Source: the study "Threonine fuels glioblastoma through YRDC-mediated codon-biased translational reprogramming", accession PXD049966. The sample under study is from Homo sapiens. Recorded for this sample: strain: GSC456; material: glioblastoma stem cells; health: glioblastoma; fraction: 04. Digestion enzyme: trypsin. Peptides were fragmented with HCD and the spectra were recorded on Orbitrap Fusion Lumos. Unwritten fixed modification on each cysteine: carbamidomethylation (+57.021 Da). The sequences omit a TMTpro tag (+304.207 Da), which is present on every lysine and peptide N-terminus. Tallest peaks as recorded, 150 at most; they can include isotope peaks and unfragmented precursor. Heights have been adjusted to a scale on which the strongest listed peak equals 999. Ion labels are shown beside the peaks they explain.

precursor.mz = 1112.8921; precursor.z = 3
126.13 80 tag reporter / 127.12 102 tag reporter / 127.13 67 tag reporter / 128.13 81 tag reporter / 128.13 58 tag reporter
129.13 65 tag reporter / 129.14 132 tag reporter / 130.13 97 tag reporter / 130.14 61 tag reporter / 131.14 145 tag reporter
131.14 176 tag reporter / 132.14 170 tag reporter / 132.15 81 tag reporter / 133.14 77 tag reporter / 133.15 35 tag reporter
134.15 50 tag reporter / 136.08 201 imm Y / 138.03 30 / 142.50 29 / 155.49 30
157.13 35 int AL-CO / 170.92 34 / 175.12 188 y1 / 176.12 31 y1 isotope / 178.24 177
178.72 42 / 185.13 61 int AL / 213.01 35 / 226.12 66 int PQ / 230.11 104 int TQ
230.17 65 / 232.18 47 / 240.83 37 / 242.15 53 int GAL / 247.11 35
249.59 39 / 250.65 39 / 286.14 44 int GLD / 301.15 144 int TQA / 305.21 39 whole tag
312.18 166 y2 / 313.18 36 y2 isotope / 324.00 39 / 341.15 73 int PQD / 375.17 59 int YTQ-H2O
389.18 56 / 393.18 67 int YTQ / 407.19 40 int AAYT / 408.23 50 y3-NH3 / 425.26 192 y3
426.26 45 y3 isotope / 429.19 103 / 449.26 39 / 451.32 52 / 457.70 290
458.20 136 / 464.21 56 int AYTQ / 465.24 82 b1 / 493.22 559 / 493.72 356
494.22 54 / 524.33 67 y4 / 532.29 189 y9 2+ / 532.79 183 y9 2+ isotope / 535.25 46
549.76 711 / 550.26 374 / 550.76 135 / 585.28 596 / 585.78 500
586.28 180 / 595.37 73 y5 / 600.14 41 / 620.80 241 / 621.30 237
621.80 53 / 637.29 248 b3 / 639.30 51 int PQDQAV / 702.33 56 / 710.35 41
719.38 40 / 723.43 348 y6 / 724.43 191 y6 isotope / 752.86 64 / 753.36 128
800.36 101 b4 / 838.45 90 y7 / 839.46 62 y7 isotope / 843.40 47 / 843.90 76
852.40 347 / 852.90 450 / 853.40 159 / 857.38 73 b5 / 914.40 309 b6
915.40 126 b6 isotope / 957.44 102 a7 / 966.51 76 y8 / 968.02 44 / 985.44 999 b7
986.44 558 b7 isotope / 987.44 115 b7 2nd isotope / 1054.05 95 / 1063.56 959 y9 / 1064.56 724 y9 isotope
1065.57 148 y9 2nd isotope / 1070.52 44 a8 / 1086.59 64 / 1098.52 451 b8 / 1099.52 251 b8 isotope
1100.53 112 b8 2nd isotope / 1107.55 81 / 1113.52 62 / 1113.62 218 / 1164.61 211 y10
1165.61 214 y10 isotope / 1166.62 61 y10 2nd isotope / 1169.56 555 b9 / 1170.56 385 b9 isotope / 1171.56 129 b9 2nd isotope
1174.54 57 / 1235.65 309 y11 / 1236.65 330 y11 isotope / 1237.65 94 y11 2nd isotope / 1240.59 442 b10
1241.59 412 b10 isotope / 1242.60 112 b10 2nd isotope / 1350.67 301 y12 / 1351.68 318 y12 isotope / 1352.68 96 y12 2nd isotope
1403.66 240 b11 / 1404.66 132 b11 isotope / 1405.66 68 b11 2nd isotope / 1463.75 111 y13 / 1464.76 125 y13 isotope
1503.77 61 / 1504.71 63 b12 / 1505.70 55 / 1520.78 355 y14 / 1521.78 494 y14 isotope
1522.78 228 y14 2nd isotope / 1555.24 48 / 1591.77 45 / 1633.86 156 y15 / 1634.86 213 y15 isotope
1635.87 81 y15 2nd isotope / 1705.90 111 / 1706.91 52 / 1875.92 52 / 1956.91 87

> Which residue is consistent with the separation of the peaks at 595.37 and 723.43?
A difference of 128.06 is observed; it matches glutamine (Q), residue mass 128.06.

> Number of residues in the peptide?
Peptide length = 29 residues.

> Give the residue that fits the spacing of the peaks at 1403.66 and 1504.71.
The observed gap, 101.05, agrees with the residue mass of threonine (T), 101.05.

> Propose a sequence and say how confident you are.
CGDYGGALAAYTQALGLDATPQDQAVLHR
Match confidence: high

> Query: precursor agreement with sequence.
The error is +0.5 ppm relative to the theoretical m/z of 1112.8916.

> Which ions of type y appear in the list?
y1, y2, y3, y4, y5, y6, y7, y8, y9, y10, y11, y12, y13, y14 and y15.

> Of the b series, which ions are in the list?
b1, b3, b4, b5, b6, b7, b8, b9, b10, b11 and b12.